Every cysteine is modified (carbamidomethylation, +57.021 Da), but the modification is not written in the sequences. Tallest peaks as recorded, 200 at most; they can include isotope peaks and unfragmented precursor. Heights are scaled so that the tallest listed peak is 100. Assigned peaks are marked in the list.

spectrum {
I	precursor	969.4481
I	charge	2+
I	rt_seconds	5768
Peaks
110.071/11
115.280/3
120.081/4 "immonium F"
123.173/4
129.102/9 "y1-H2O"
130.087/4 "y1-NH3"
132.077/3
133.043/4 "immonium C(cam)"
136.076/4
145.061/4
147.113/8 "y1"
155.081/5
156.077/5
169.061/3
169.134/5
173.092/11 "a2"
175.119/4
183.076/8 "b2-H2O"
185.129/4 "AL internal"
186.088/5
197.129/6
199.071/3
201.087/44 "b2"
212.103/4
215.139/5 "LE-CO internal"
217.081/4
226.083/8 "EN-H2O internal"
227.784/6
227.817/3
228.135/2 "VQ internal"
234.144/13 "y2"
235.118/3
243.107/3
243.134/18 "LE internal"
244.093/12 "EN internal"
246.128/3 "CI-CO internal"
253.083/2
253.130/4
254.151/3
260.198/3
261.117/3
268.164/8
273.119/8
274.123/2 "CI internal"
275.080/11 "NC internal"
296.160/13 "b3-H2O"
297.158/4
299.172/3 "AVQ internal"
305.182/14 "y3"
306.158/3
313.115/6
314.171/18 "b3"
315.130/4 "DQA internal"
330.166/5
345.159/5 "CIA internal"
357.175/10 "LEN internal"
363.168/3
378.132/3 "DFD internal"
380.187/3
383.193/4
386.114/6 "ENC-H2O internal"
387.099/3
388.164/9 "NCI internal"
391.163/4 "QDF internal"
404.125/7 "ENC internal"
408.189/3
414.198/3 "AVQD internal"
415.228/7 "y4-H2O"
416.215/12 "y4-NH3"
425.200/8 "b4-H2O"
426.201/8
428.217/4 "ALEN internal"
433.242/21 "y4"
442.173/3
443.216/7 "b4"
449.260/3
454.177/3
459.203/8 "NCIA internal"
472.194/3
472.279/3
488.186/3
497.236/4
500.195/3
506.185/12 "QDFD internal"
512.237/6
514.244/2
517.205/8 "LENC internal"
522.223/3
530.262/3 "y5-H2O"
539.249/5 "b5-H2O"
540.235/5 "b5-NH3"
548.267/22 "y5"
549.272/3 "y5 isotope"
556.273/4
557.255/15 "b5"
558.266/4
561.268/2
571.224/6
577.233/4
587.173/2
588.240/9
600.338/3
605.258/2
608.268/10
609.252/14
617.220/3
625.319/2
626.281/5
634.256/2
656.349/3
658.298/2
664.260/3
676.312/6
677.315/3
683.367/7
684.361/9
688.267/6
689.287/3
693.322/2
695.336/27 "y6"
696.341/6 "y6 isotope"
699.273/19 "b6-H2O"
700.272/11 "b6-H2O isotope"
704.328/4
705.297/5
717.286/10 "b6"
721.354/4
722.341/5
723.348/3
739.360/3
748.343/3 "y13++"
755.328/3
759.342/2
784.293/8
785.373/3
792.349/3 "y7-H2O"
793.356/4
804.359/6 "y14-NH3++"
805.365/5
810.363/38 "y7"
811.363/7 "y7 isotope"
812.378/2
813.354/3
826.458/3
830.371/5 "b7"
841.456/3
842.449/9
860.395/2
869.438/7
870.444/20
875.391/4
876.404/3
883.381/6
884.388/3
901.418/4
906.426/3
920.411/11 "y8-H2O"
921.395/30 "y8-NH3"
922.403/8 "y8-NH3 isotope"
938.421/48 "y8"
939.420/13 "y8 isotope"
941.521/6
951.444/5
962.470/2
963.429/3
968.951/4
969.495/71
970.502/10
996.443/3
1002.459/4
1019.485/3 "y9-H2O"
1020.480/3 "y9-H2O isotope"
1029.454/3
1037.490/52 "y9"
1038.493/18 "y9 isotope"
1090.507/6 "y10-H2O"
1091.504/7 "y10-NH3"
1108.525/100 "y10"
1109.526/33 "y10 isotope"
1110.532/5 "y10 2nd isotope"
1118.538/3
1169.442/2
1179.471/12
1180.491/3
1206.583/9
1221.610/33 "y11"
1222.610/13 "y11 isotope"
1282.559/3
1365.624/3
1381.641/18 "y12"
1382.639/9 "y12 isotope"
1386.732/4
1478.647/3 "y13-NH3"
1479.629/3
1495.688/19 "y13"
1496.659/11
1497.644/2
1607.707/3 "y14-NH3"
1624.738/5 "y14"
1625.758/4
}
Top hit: EALENCIAVQDFDQASK (firm, 99%)
PTMs: only the fixed ones
Formula: C81H128N22O31S
Precursor mass error: -1.0 ppm
Intensity explained: 62%
Backbone bonds with an ion: 15 of 16
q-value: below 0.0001
Source protein: Non-SMC condensin I complex, subunit G (Ncapg, E9PWG6)
Species: Mus musculus
Measured neutral mass: 1936.882 Da
Residues whose order the peaks leave open: E1-A2

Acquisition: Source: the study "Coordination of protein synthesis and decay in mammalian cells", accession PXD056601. Organism(s): Mus musculus. Protein cleavage by trypsin. For these measurements the instrument was Orbitrap Exploris 480 and fragmentation was done by HCD.